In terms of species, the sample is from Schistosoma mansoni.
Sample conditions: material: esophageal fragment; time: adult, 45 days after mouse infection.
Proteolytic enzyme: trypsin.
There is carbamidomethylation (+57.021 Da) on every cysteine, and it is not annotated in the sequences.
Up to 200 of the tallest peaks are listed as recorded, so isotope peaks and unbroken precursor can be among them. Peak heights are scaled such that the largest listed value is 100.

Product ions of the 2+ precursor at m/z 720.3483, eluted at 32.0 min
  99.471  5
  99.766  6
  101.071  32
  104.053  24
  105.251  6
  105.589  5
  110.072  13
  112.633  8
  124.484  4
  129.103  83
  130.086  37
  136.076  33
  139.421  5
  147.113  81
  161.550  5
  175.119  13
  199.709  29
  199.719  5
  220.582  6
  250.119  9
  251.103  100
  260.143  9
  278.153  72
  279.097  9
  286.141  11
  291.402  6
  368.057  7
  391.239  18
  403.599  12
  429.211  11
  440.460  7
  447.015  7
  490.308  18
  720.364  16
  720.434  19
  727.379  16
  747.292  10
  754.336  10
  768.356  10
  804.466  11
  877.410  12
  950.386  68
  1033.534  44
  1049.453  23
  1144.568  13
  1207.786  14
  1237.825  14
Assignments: 147.11 = y1 +K, 278.15 = y2 +M, 391.24 = y3 +I, 490.31 = y4 +V, 804.47 = y7 +KAD, 1033.53 = y9 +DN, 279.10 = b2 +DY, 950.39 = b8, 1049.45 = b9 +V, 129.10 = y1-H2O, 130.09 = y1-NH3, 260.14 = y2-H2O, 1144.57 = y10-NH3, 747.29 = b6-NH3, 251.10 = a2, 286.14 = internal ADV, 429.21 = internal DNKA, 101.07 = imm Q, 104.05 = imm M, 136.08 = imm Y
Suggested sequence: DYQDNKADVIMK [confident]
Mods: none | Chemical formula: C61H98N16O22S | Calculated mass: 1438.6762 Da | Precursor error: +4.0 ppm | Share of listed intensity explained: 73% | Cleavages seen: 7 of 11 | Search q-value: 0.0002 | Species: Schistosoma mansoni | Order not fixed by the main ion series: D1-Y2, D4-N5, K6-D8